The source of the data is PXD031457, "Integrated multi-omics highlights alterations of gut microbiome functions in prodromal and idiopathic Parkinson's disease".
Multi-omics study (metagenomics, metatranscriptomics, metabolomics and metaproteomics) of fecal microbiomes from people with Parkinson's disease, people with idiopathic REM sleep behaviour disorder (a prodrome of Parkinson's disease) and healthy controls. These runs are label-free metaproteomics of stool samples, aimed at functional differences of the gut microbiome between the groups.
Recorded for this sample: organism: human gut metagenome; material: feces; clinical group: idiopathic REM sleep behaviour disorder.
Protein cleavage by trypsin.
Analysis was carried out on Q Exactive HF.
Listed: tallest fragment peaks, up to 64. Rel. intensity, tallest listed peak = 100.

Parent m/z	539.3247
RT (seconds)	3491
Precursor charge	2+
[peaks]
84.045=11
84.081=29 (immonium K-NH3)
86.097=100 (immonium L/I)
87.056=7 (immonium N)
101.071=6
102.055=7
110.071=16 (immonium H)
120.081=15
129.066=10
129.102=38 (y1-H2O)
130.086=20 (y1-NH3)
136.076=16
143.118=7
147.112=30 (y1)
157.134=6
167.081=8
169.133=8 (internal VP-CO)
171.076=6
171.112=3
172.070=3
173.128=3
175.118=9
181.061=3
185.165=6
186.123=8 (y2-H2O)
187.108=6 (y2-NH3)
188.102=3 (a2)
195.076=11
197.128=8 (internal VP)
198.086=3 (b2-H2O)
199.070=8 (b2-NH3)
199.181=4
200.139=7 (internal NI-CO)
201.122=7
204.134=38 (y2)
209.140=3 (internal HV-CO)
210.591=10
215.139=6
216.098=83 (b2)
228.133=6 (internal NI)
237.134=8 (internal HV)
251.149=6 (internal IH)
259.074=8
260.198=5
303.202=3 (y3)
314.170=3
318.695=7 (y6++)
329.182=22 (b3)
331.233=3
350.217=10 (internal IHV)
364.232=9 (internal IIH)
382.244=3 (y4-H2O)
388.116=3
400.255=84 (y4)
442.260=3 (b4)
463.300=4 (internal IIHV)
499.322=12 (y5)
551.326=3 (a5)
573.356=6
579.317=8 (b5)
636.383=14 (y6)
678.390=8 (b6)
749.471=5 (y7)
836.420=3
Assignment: TNIIHVPVGK
Probability correct: 0.99
Formula: C49H84N14O13 | Calculated monoisotopic mass: 1076.6342 Da | Precursor mass error: +0.6 ppm | Matched intensity: 77% | Bonds covered: 8 of 9 | Measured neutral mass: 1076.635 Da | Residues the ladder does not order: T1-N2